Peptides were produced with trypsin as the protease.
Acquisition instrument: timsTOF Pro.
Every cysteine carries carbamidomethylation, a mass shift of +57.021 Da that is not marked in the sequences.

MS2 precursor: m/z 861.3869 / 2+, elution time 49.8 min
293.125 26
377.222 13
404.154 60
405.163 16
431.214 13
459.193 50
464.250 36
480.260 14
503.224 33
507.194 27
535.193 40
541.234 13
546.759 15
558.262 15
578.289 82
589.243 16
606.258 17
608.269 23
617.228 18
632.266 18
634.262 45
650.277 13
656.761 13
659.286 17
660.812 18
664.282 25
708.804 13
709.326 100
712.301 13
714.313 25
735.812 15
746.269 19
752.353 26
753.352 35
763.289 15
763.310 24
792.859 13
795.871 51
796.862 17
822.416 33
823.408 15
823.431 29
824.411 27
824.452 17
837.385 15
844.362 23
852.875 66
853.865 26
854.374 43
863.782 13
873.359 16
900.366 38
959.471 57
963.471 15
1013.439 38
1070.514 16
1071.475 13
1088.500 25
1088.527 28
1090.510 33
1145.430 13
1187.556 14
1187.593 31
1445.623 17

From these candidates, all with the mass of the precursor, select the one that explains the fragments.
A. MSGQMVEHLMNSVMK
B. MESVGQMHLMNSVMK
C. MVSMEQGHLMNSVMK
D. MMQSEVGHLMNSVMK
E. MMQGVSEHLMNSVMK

Answer: A

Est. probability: 0.99
Peaks accounted for:
y6: 709.326
y5: 578.289
parent-NH3^2+: 852.875
b4: 404.154
y8: 959.471
y14^2+: 795.871
b6: 634.262
b5: 535.193
b9: 1013.439
b8: 900.366
y4: 464.250
y7: 822.416
y10: 1187.593
y9: 1088.527
y13^2+: 752.353
b12-H2O^2+: 664.282
b13-NH3^2+: 714.313
b7: 763.310
b7-NH3: 746.269
b6-NH3: 617.228
y9-H2O: 1070.514
y9-NH3: 1071.475
y3: 377.222